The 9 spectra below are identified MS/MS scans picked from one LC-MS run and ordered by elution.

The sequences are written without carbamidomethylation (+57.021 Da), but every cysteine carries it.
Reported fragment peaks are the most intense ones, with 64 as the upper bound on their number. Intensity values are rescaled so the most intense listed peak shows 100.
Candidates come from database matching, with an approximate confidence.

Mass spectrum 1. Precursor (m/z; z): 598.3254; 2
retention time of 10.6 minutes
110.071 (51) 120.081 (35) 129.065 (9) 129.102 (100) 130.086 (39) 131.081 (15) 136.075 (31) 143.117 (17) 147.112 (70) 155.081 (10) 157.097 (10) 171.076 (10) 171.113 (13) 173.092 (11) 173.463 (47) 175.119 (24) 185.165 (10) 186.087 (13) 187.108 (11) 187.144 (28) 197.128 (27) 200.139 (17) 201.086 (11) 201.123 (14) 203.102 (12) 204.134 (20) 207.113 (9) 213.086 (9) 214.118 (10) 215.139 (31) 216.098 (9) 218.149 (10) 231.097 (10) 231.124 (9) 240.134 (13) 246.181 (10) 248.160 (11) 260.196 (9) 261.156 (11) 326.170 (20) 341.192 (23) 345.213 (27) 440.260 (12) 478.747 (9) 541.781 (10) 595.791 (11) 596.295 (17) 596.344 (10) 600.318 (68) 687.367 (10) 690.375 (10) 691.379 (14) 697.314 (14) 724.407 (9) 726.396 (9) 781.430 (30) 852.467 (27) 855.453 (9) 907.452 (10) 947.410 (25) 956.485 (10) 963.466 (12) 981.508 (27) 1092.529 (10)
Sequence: LTEAGANVVHGK
Chance of being right: 0.99
Other candidates: none
Peak assignments:
110.071 imm(H)
129.102 y1-H2O+
130.086 y1-NH3+
147.112 y1+
187.108 y2-NH3+
187.144 a2+
197.128 b2-H2O+
204.134 y2+
215.139 b2+
326.170 b3-H2O+
341.192 y3+
440.260 y4+
541.781 y11++
724.407 y7+
781.430 y8+
852.467 y9+
855.453 b9+
981.508 y10+

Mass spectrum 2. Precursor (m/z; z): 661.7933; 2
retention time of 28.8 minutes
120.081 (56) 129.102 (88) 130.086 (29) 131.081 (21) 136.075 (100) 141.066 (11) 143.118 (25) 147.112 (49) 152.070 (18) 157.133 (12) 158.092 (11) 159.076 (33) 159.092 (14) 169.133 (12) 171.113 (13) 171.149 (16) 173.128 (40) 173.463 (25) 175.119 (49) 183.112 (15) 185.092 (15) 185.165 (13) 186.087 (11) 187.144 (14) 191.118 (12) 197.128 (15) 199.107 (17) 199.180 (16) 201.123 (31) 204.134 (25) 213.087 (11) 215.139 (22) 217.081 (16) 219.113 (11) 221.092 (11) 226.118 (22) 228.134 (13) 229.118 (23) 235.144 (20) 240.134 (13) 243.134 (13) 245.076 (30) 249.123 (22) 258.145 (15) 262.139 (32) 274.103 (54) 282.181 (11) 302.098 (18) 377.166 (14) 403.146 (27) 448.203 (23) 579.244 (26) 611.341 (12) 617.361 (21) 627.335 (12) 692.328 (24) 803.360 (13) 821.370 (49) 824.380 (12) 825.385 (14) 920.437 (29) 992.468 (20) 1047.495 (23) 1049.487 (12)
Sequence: TGDEVELMADDK
Chance of being right: 0.99
Other candidates: none
Peak assignments:
129.102 y1-H2O+
130.086 y1-NH3+
131.081 a2+
141.066 b2-H2O+
147.112 y1+
159.076 b2+
262.139 y2+
274.103 b3+
302.098 GDE internal
377.166 y3+
403.146 b4+
448.203 y4+
579.244 y5+
692.328 y6+
803.360 y7-H2O+
821.370 y7+
920.437 y8+
1049.487 y9+

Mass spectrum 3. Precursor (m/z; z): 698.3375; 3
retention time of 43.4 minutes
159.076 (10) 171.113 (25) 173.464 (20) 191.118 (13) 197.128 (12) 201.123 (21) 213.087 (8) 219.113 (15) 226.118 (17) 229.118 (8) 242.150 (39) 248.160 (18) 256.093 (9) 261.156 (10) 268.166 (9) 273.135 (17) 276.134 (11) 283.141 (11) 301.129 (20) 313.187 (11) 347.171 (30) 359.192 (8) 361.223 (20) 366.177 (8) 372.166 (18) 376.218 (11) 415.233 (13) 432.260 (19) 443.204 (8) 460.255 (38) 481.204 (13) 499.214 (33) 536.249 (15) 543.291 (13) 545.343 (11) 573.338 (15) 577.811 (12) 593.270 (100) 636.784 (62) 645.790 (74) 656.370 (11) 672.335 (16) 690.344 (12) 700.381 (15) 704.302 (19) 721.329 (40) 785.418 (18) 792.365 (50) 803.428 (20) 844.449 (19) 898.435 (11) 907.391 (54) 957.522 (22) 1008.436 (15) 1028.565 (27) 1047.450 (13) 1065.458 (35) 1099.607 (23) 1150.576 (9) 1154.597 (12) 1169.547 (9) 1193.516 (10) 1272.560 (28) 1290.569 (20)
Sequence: LGAFALTEPGAGTDAQGCQTK
Chance of being right: 0.99
Other candidates: none
Peak assignments:
159.076 GT internal
171.113 b2+
191.118 AF-CO internal
219.113 AF internal
226.118 PGA internal
242.150 b3+
248.160 y2+
276.134 GAF internal
283.141 PGAG internal
347.171 GAFA internal
359.192 y3-NH3+
376.218 y3+
432.260 a5+
460.255 b5+
499.214 PGAGTD internal
536.249 y4+
545.343 a6+
573.338 b6+
593.270 y5+
636.784 y13-H2O++
645.790 y13++
656.370 b7-H2O+
704.302 y6-NH3+
721.329 y6+
785.418 b8-H2O+
792.365 y7+
803.428 b8+
907.391 y8+
1008.436 y9+
1047.450 y10-H2O+
1065.458 y10+
1193.516 y12+
1272.560 y13-H2O+
1290.569 y13+

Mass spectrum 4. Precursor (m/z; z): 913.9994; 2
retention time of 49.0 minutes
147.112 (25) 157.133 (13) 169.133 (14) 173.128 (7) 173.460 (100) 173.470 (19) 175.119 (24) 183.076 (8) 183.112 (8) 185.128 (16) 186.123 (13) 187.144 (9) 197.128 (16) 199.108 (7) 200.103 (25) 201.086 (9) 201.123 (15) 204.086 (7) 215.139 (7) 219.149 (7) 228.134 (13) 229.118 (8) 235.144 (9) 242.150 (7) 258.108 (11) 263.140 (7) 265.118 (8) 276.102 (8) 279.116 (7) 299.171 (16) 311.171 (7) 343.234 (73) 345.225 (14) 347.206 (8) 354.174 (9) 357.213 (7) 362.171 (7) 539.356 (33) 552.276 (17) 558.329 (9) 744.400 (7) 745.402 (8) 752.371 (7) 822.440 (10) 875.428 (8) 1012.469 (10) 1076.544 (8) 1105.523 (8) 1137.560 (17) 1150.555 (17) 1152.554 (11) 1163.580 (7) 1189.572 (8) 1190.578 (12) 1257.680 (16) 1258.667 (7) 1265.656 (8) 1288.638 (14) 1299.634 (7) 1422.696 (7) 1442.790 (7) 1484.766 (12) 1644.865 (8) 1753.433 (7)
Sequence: AIAEGKFDDEIVPVPVK
Chance of being right: 0.90
Other candidates: none
Peak assignments:
147.112 y1+
157.133 a2+
185.128 b2+
258.108 AEG internal
343.234 y3+
539.356 y5+
1189.572 b11+
1257.680 y11+
1288.638 b12+
1442.790 y13+
1484.766 b14+

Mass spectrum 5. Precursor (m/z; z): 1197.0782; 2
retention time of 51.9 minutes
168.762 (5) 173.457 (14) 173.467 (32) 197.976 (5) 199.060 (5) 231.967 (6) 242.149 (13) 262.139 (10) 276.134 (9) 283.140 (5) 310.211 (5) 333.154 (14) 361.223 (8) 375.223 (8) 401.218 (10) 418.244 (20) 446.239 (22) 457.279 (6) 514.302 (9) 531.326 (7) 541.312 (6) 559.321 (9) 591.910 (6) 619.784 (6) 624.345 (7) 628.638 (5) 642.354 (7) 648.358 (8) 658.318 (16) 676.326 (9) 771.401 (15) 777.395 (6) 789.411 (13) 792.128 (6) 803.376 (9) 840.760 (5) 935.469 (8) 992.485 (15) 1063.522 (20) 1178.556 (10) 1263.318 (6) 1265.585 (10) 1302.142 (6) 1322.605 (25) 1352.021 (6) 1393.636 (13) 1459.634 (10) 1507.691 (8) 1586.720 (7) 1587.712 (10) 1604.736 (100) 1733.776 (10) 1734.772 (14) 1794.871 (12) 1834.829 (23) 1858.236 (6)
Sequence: IGAFGLTEPNAGSDAGGTETTALDK
Chance of being right: 0.99
Other candidates: none
Peak assignments:
242.149 b3+
262.139 y2+
276.134 GAF internal
283.140 PNA internal
333.154 GAFG internal
375.223 y3+
418.244 a5+
446.239 b5+
531.326 a6+
541.312 b6-H2O+
559.321 b6+
642.354 b7-H2O+
648.358 y6+
771.401 b8-H2O+
777.395 y7+
789.411 b8+
935.469 y9+
992.485 y10+
1063.522 y11+
1178.556 y12+
1265.585 y13+
1322.605 y14+
1393.636 y15+
1507.691 y16+
1586.720 y17-H2O+
1587.712 y17-NH3+
1604.736 y17+
1733.776 y18+
1734.772 y18+ isotope
1834.829 y19+

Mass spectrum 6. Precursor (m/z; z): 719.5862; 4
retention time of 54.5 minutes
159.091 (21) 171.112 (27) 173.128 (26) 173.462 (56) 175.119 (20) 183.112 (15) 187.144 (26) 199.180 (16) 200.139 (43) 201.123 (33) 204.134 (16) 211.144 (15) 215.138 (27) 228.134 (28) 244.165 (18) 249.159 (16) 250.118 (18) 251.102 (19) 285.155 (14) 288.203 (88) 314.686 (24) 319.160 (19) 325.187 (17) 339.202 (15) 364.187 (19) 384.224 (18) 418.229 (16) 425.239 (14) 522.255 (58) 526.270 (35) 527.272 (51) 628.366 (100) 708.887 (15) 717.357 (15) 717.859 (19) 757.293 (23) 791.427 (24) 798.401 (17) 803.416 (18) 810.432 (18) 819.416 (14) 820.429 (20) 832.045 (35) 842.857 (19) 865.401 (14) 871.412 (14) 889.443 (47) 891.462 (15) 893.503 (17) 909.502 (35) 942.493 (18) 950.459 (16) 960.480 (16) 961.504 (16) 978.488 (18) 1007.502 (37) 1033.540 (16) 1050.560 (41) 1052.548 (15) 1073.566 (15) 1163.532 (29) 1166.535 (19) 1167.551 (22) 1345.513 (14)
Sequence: GTHM(ox)ENAYDFYKPNLASEYPLVDGK
Chance of being right: 0.90
Other candidates: none
Peak assignments:
204.134 y2+
314.686 y6++
319.160 y3+
418.229 y4+
628.366 y6+
757.293 b7+
791.427 y7+
842.857 b14++
978.488 y17++
1007.502 y9+
1345.513 b11+

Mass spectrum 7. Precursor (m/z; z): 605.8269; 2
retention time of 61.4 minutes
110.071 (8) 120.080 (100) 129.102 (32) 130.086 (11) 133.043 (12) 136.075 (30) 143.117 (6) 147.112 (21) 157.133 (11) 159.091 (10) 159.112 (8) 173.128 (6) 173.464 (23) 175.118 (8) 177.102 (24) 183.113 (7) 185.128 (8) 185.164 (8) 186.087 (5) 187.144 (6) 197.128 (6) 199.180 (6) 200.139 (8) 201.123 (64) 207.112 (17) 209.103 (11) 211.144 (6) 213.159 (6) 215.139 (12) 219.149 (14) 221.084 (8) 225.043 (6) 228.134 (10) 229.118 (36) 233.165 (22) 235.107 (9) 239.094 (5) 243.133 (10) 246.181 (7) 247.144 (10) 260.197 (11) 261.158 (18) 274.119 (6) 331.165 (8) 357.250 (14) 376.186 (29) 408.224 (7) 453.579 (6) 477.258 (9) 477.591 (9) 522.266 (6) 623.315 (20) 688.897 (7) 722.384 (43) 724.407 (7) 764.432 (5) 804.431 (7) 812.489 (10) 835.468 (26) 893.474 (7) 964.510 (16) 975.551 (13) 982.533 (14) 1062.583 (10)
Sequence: DLFIVTNFNK
Chance of being right: 0.99
Other candidates: none
Peak assignments:
120.080 imm(F)
129.102 y1-H2O+
130.086 y1-NH3+
147.112 y1+
185.164 IV-CO internal
201.123 a2+
213.159 IV internal
229.118 b2+
261.158 y2+
376.186 b3+
408.224 y3+
522.266 y4+
623.315 y5+
722.384 y6+
835.468 y7+
982.533 y8+

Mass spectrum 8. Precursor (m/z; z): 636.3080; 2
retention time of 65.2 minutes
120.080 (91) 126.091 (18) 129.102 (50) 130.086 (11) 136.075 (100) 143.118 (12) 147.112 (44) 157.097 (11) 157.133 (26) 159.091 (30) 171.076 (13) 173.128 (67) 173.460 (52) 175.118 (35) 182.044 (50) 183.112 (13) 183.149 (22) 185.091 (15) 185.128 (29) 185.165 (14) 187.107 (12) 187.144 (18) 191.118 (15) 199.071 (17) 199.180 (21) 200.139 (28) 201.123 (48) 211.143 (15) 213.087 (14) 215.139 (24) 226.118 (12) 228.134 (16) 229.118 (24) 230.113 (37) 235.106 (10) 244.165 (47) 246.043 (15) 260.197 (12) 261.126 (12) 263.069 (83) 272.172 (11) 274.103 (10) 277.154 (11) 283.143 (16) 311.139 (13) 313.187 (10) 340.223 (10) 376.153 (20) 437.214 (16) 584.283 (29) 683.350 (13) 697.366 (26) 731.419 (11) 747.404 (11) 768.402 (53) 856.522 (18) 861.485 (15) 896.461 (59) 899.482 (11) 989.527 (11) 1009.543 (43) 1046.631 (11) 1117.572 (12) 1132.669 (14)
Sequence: DM(ox)IQALFFDR
Chance of being right: 0.99
Other candidates: none
Peak assignments:
120.080 imm(F)
175.118 y1+
199.071 b2-CH4SO+
263.069 b2+
313.187 IQA internal
376.153 b3+
437.214 y3+
584.283 y4+
697.366 y5+
768.402 y6+
896.461 y7+
1009.543 y8+

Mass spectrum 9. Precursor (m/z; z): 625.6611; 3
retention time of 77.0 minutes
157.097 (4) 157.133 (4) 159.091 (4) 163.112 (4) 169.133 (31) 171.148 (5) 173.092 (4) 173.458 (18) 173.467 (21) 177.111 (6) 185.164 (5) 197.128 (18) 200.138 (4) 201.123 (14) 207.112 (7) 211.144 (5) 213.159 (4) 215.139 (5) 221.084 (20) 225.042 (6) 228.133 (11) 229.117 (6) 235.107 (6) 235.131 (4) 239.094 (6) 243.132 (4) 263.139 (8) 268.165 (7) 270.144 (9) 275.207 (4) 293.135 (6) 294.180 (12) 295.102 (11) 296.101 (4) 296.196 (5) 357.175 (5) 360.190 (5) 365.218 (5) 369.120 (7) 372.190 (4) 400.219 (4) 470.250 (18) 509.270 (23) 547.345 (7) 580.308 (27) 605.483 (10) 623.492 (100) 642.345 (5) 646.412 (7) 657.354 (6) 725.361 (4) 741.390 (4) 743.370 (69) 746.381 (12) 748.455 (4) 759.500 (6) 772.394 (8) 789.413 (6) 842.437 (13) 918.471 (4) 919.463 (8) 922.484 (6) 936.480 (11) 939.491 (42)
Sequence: ATLNLEFFPVYAGSAFK
Chance of being right: 0.99
Other candidates: none
Peak assignments:
173.092 b2+
268.165 b3-H2O+
294.180 y2+
357.175 NLE internal
360.190 PVY internal
365.218 y3+
372.190 y7++
400.219 b4+
470.250 y9++
509.270 y5+
580.308 y6+
642.345 b6+
725.361 y7-H2O+
743.370 y7+
772.394 b7-NH3+
789.413 b7+
842.437 y8+
918.471 b8-H2O+
919.463 b8-NH3+
936.480 b8+
939.491 y9+

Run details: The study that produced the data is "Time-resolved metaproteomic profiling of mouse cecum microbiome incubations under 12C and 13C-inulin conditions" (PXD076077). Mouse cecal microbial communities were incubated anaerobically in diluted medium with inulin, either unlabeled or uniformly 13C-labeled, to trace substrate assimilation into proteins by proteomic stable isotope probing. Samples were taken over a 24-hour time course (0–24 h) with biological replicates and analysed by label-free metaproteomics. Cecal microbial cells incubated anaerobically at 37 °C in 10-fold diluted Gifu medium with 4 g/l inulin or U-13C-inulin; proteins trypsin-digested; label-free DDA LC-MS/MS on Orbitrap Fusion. For digestion, trypsin was used. The peptide ions were fragmented by HCD; the mass spectrometer was Orbitrap Fusion.